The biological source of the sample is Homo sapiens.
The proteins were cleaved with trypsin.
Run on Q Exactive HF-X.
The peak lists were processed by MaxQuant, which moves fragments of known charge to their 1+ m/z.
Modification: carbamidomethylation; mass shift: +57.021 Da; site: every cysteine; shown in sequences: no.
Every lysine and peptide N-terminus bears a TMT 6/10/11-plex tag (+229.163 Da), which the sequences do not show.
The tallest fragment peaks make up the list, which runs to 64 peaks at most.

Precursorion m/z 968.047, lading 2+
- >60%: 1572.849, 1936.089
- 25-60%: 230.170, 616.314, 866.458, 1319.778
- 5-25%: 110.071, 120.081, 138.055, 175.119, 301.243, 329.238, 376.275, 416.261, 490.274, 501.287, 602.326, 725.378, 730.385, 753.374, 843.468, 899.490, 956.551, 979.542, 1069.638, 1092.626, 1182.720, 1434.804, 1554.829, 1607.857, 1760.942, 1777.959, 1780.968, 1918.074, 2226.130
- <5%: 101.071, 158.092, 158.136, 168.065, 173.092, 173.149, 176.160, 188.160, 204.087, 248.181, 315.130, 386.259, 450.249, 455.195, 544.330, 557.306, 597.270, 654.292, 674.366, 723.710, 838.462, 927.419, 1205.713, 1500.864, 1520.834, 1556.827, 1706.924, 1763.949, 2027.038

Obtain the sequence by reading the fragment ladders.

The precursor is at m/z 968.047, its charge is 2+, and its neutral mass is 1934.079 Da.

Beginning at water plus a proton (19.018), read the y ions from the C-terminus:
y1 175.119: +156.101 = R
y3 416.261: +241.142 = possibly L/I + Q (order not shown)
y(n) 602.326: +186.065 = possibly W, or A + D, or E + G (order not shown)
y(n) 730.385: +128.059 = Q
y(n) 843.468: +113.083 = L/I
y(n) 956.551: +113.083 = L/I
y(n) 1069.638: +113.087 = L/I
y(n) 1182.720: +113.082 = L/I
y(n) 1319.778: +137.058 = H
y(n) 1434.804: +115.026 = D
MH+ - last y ion: 500.28 = possibly D + R, after taking off the terminal +229.16 (order not shown)

b series, read from the N-terminus, starting from a proton (1.007):
b1 329.238: +328.231 = V with the terminal +229.16
b2 386.259: +57.021 = G
b3 501.287: +115.028 = D
b4 616.314: +115.027 = D
b5 753.374: +137.060 = H
b6 866.458: +113.084 = L/I
b7 979.542: +113.084 = L/I
b8 1092.626: +113.084 = L/I
b9 1205.713: +113.087 = L/I

The steps fix VGDDHLLLLQ<gap 186.065><gap 241.142>R, where a mass stands for residues that they leave open. Leu and Ile weigh the same, so both are written L.

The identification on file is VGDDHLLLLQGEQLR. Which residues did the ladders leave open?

186.065 = GE (calculated 186.064)
241.142 = QL (calculated 241.143)
Calculated mass 1934.079 Da; observed 1934.079 Da.

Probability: 99%
Ions assigned:
175.119 → y1
416.261 → y3
602.326 → y5
730.385 → y6
843.468 → y7
956.551 → y8
1069.638 → y9
1182.720 → y10
1319.778 → y11
1434.804 → y12
329.238 → b1
386.259 → b2
501.287 → b3
616.314 → b4
753.374 → b5
866.458 → b6
979.542 → b7
490.274 → b7^2+
1092.626 → b8
1205.713 → b9
158.092 → y1-17
301.243 → a1
725.378 → a5
838.462 → a6
315.130 → internal QGE
101.071 → imm Q
110.071 → imm H
230.170 → intact tag